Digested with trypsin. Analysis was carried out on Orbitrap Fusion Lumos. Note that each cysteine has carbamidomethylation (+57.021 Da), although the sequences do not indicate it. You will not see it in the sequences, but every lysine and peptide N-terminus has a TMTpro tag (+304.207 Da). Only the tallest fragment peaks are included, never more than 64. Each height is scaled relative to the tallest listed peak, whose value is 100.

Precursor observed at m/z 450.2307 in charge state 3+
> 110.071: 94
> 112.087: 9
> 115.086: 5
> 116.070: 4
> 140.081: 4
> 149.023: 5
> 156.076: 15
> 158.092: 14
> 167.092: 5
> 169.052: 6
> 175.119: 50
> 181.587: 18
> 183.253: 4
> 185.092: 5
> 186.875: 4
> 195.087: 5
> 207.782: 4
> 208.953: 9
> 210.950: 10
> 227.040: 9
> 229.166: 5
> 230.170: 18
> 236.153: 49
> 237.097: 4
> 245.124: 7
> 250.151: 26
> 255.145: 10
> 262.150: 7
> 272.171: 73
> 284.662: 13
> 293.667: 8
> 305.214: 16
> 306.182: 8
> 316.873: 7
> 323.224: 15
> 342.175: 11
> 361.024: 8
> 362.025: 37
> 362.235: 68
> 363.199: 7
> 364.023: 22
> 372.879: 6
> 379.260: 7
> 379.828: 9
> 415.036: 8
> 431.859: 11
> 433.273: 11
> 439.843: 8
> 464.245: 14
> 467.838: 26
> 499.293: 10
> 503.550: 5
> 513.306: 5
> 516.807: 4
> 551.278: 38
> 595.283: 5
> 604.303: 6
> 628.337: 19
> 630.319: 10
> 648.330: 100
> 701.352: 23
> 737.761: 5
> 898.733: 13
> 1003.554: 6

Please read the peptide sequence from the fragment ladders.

The 3+ precursor at m/z 450.2307 corresponds to a neutral mass of 1347.670 Da.

We read the y series from the C-terminus, starting from water plus a proton (19.018):
y1 175.119: +156.101 = R
y2 262.150: +87.031 = S
y3 363.199: +101.049 = T
y4 464.245: +101.046 = T
y5 551.278: +87.033 = S
y6 648.330: +97.052 = P
MH+ - last y ion: 700.35 = an open gap

Take a proton (1.007) as the start and read the b series from the N-terminus:
b1 362.235: +361.228 = G with the terminal +304.21
b2 499.293: +137.058 = H
b4 701.352: +202.059 = perhaps A + M, or D + S (order unknown)

So far the sequence reads GH<202.059>PSTTSR, with masses in place of the unread parts.

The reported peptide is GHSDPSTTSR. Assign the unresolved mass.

202.059 = SD (calculated 202.059)
Calculated mass 1347.670 Da; observed 1347.670 Da.

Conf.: high
Interpreted peaks: y6 = 648.33; immonium H = 110.07; b1 = 362.24; y1 = 175.12; y5 = 551.28; b2²⁺ = 250.15; b4 = 701.35; cleaved tag = 305.21; y4 = 464.25; y1-NH3 = 158.09; b3-H2O²⁺ = 284.66; b4-H2O²⁺ = 342.18; y6-H2O = 630.32; b2 = 499.29; immonium R-NH3 = 112.09; b3²⁺ = 293.67; y2 = 262.15; y2-NH3 = 245.12; y3 = 363.20; internal PS = 185.09